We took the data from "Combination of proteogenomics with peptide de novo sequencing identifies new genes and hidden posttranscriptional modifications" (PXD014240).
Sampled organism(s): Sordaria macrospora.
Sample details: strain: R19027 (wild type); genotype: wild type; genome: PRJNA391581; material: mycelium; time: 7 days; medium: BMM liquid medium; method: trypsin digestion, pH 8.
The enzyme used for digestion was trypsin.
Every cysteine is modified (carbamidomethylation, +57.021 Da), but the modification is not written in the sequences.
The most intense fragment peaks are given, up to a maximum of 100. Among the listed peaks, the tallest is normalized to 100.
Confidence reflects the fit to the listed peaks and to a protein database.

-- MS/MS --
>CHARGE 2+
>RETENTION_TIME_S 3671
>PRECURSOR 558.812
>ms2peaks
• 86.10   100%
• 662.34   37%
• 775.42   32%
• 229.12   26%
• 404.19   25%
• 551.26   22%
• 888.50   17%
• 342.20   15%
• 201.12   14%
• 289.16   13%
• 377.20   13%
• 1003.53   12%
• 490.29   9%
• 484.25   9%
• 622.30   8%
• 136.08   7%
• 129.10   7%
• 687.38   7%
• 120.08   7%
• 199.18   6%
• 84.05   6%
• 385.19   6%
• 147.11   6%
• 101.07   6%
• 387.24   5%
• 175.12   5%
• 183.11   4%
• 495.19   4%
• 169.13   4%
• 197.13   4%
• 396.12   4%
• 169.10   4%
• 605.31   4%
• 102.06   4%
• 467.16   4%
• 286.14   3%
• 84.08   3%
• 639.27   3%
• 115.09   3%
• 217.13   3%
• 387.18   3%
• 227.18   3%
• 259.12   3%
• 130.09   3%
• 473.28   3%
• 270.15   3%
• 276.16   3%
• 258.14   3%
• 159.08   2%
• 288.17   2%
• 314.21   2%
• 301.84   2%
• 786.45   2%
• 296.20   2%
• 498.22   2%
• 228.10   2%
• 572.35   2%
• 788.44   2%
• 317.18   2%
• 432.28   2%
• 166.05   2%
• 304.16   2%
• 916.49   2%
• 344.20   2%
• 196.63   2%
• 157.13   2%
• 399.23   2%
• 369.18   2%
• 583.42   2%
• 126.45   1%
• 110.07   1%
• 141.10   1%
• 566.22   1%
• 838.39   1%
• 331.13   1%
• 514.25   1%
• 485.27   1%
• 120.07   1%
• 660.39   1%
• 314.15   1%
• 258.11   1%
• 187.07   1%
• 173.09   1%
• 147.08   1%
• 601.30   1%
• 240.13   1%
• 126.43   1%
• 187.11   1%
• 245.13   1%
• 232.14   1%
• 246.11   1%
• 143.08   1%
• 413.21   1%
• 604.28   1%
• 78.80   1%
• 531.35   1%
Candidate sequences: {"IDILGDITEK": "99%"}
Modified residues: none | Formula: C49H85N11O18 | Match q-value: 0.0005 | Source protein: Malate dehydrogenase (SMACR_07106, A0A8S8ZPP0) | Species: Sordaria macrospora | Precursor neutral mass: 1115.609 Da
Peak annotations:
* 147.11 = y1
* 276.16 = y2
* 377.20 = y3
* 490.29 = y4
* 605.31 = y5
* 662.34 = y6
* 775.42 = y7
* 888.50 = y8
* 1003.53 = y9
* 229.12 = b2
* 342.20 = b3
* 129.10 = y1-H2O
* 130.09 = y1-NH3
* 258.14 = y2-H2O
* 201.12 = a2
* 314.21 = a3
* 199.18 = internal IL-CO
* 227.18 = internal IL
* 286.14 = internal LGD
* 387.18 = internal GDIT
* 399.23 = internal DILG
* 84.05 = imm. E-H2O
* 84.08 = imm. K-NH3
* 86.10 = imm. L/I
* 102.06 = imm. E